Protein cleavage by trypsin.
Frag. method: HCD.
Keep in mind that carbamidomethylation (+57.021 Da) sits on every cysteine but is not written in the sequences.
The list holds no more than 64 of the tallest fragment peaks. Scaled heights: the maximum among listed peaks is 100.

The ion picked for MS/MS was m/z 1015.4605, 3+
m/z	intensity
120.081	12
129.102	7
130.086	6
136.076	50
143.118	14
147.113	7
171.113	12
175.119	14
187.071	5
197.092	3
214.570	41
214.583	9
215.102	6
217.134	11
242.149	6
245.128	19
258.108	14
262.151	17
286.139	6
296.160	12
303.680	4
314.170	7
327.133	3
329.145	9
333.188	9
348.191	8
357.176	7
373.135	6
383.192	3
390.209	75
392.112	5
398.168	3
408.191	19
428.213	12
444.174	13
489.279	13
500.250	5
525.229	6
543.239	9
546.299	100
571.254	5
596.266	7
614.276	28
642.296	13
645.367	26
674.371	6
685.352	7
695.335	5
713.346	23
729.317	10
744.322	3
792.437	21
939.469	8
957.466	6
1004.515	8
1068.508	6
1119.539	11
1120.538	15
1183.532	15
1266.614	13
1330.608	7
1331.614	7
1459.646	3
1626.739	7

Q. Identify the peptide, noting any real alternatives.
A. AVAGEADVPFYYASGSEFDEM[+15.9949]FVGVGASR - 95%

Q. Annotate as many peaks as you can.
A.
- 120.081: immonium F
- 136.076: immonium Y
- 143.118: a2
- 171.113: b2
- 175.119: y1
- 187.071: int GE
- 215.102: int DV
- 217.134: int PF-CO
- 242.149: b3
- 245.128: int PF
- 258.108: int AGE
- 262.151: y2
- 286.139: int ADV
- 327.133: int YY
- 329.145: int AGEA
- 333.188: y3
- 357.176: int VAGE
- 373.135: int GEAD
- 383.192: int ADVP
- 390.209: y4
- 392.112: int DEM[+15.9949]
- 398.168: int YYA
- 408.191: int PFY
- 428.213: b5
- 489.279: y5
- 546.299: y6
- 571.254: int PFYY
- 596.266: b7-H2O
- 614.276: b7
- 642.296: int PFYYA
- 645.367: y7
- 685.352: a8
- 695.335: b8-H2O
- 713.346: b8
- 792.437: y8
- 939.469: y9
- 957.466: b10
- 1004.515: y10-CH4SO
- 1068.508: y10
- 1119.539: y11-CH4SO
- 1120.538: b11
- 1183.532: y11
- 1266.614: y12-CH4SO
- 1330.608: y12
- 1331.614: y12 iso1
- 1459.646: y13
- 1626.739: y16-CH4SO

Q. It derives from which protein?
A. ATP-dependent zinc metalloprotease YME1L1 (YME1L1, Q96TA2, Homo sapiens), residues 391 to 419 (other genes whose proteins hold it: 2).

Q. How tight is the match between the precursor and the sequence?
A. With a calculated m/z of 1015.4588, the error comes to +1.7 ppm.

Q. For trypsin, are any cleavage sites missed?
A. No missed cleavages.